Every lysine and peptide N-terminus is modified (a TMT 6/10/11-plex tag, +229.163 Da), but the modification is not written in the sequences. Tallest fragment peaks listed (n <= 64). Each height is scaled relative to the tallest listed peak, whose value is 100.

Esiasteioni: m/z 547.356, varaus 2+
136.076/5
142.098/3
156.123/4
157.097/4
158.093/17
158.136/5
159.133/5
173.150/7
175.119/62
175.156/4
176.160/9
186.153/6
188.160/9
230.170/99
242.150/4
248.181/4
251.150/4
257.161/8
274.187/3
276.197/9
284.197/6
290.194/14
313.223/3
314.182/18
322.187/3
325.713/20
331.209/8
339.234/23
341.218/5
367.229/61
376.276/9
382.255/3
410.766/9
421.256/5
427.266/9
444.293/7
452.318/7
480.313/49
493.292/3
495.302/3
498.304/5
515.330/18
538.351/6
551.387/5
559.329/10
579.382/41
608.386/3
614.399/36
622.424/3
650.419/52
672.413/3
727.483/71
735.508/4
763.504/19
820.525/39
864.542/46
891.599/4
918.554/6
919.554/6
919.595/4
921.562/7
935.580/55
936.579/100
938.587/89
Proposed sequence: HLVALGVR
Confidence: confident, 99%
Modified residues: only the fixed ones
Elemental formula: C47[13C]4H89N14[15N]O11
Matched intensity: 62%
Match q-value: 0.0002
Protein's organism: Drosophila melanogaster
Observed mass: 1092.697 Da
Residues whose order the peaks leave open: none
Ions assigned: 175.119: y1 | 274.187: y2 | 331.209: y3 | 444.293: y4 | 515.330: y5 | 614.399: y6 | 727.483: y7 | 367.229: b1 | 480.313: b2 | 579.382: b3 | 650.419: b4 | 325.713: b4++ | 763.504: b5 | 382.255: b5++ | 820.525: b6 | 410.766: b6++ | 919.595: b7 | 158.093: y1-NH3 | 257.161: y2-NH3 | 314.182: y3-NH3 | 427.266: y4-NH3 | 498.304: y5-NH3 | 339.234: a1 | 452.318: a2 | 551.387: a3 | 622.424: a4 | 735.508: a5 | 891.599: a7 | 538.351: precursor-H2O++ | 157.097: int. GV | 242.150: int. ALG | 284.197: int. LVA | 341.218: int. VALG | 230.170: tag ion

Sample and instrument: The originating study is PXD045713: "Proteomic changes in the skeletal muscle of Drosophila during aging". The analysed material came from Drosophila melanogaster. Recorded for this sample: run type: fraction series; strain: w1118; material: thorax (skeletal muscle), male; mixed conditions: age 1 week and 8 weeks; fraction: 9. Proteolytic enzyme: trypsin. Measured on Orbitrap Fusion (HCD).